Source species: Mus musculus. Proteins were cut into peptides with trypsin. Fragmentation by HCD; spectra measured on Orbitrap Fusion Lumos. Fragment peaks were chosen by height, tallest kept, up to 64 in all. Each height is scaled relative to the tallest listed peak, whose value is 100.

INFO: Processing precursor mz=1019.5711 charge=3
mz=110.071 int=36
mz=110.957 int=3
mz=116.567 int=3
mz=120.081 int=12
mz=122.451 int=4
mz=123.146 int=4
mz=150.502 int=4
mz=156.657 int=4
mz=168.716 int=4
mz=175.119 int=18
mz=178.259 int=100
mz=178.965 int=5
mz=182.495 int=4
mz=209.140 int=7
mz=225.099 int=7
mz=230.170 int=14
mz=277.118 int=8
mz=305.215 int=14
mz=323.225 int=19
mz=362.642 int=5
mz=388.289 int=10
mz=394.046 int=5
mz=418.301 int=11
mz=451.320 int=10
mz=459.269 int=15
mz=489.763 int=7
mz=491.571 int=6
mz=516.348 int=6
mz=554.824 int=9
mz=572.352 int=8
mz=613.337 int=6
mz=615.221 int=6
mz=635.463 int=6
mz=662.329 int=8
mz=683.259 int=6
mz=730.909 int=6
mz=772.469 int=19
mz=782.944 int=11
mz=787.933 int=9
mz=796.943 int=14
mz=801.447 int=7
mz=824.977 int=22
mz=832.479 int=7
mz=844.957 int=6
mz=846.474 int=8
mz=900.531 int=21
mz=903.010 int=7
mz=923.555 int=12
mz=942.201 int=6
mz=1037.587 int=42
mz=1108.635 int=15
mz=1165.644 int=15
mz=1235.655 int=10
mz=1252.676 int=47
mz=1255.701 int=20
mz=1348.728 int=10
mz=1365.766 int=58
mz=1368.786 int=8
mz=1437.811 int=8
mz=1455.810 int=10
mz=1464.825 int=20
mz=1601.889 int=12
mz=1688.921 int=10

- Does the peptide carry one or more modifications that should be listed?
  The answer is yes: a TMTpro tag on K3.

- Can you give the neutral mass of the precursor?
  Using (m/z − 1.00728) × 3, the mass is 3055.691 Da.

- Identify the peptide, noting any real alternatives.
  - ITK(+304.21)FENAFLSHVISQHQSLLGNIR: 99%

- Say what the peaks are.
  110.07 (imm H); 120.08 (imm F); 175.12 (y1); 225.10 (internal-SH); 277.12 (internal-FE); 305.22 (cleaved tag); 459.27 (y4); 554.82 (b7²⁺); 572.35 (y5); 772.47 (y7); 787.93 (b11-H2O²⁺); 796.94 (b11²⁺); 801.45 (y14²⁺); 844.96 (y15²⁺); 846.47 (b12²⁺); 900.53 (y8); 903.01 (b13²⁺); 923.56 (b5); 1037.59 (b6); 1108.64 (b7); 1165.64 (y10); 1235.66 (y11-NH3); 1252.68 (y11); 1255.70 (b8); 1348.73 (y12-NH3); 1365.77 (y12); 1368.79 (b9); 1437.81 (b10-H2O); 1455.81 (b10); 1464.83 (y13); 1601.89 (y14); 1688.92 (y15)

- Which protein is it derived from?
  ATP synthase F(1) complex subunit alpha, mitochondrial (Atp5f1a, Q03265), residues 504 to 527.

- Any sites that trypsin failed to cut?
  1 missed: after K3.